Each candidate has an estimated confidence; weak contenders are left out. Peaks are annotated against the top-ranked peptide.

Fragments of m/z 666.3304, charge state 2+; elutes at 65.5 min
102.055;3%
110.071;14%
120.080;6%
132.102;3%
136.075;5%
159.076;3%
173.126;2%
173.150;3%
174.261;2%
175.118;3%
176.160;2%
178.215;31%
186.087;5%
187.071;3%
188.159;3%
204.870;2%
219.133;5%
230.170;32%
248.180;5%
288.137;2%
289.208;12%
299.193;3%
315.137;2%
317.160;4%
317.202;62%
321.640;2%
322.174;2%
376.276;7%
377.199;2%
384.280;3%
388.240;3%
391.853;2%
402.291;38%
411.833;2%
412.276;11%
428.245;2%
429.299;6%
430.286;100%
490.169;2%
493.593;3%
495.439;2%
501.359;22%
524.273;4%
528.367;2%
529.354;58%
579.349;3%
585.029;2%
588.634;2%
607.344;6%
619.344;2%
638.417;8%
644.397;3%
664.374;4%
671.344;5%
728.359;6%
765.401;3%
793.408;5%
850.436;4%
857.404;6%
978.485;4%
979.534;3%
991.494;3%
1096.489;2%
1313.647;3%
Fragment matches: 132.102 (y1 +L) | 219.133 (y2 +S) | 377.199 (b1 +[TMT6plex]-M[Oxidation]) | 524.273 (b2 +F) | 671.344 (b3 +F) | 728.359 (b4 +G) | 857.404 (b5 +E) | 607.344 (b3-64) | 793.408 (b5-64) | 978.485 (b7-64) | 1096.489 (b8-17) | 102.055 (immonium E) | 120.080 (immonium F) | 230.170 (intact tag)
Possible identities:
  [TMT6plex]-M[Oxidation]FFGEGQASL	fair
Measured neutral mass: 1330.646 Da

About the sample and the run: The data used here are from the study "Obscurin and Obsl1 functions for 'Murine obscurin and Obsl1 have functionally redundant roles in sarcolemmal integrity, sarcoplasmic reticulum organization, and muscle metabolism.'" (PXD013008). The biological material was derived from Mus musculus. Conditions of this sample: run type: fraction series; material: tibialis anterior muscle. Digest: trypsin. Setup: LTQ Orbitrap Elite, HCD.